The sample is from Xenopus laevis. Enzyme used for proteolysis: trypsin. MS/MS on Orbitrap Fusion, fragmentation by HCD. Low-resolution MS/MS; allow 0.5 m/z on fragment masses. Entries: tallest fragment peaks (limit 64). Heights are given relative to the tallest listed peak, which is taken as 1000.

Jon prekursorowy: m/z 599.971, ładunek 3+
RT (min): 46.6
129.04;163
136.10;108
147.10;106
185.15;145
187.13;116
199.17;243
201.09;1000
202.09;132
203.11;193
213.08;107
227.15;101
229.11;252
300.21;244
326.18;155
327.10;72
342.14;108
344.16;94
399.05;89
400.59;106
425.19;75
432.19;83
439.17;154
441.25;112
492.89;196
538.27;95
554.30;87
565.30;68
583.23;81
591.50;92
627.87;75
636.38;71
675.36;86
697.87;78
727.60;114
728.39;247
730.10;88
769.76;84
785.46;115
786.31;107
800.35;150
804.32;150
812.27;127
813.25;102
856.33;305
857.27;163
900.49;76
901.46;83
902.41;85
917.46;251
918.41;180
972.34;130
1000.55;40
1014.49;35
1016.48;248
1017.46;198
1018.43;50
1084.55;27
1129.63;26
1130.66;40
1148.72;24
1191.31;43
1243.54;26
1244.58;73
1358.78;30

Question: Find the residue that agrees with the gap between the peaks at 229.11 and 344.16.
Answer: The peaks are 115.05 apart, matching aspartate (D) with residue mass 115.03.

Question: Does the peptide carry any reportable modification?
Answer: No, none to report.

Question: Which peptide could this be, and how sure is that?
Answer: DLDPNNIVLEQDERK
P(correct): 99%

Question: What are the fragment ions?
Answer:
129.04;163 y1-18
136.10;108 ?
147.10;106 y1
185.15;145 ?
187.13;116 ?
199.17;243 ?
201.09;1000 a2
202.09;132 ?
203.11;193 ?
213.08;107 ?
227.15;101 ?
229.11;252 b2
300.21;244 ?
326.18;155 b3-18
327.10;72 ?
342.14;108 ?
344.16;94 b3
399.05;89 ?
400.59;106 ?
425.19;75 ?
432.19;83 y3
439.17;154 ?
441.25;112 b4 or b8^2+
492.89;196 ?
538.27;95 b5-17
554.30;87 ?
565.30;68 y9^2+
583.23;81 ?
591.50;92 ?
627.87;75 ?
636.38;71 ?
675.36;86 y5
697.87;78 ?
727.60;114 ?
728.39;247 ?
730.10;88 ?
769.76;84 ?
785.46;115 y13^2+
786.31;107 ?
800.35;150 ?
804.32;150 y6
812.27;127 ?
813.25;102 ?
856.33;305 ?
857.27;163 ?
900.49;76 y7-17
901.46;83 ?
902.41;85 ?
917.46;251 y7
918.41;180 y7 isotope
972.34;130 ?
1000.55;40 ?
1014.49;35 ?
1016.48;248 y8
1017.46;198 y8 isotope
1018.43;50 ?
1084.55;27 ?
1129.63;26 y9
1130.66;40 ?
1148.72;24 ?
1191.31;43 ?
1243.54;26 y10
1244.58;73 ?
1358.78;30 ?

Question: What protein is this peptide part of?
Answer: Zinc finger CCHC domain-containing protein 17 (zcchc17.L, A0A1L8HE75), residues 89 to 103.

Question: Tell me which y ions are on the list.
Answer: y1, y3, y5, y6, y7, y8, y9, y10 and y13.

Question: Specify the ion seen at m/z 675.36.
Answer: Identity of m/z 675.36: y5 - the last 5 residues (QDERK), charge 1+.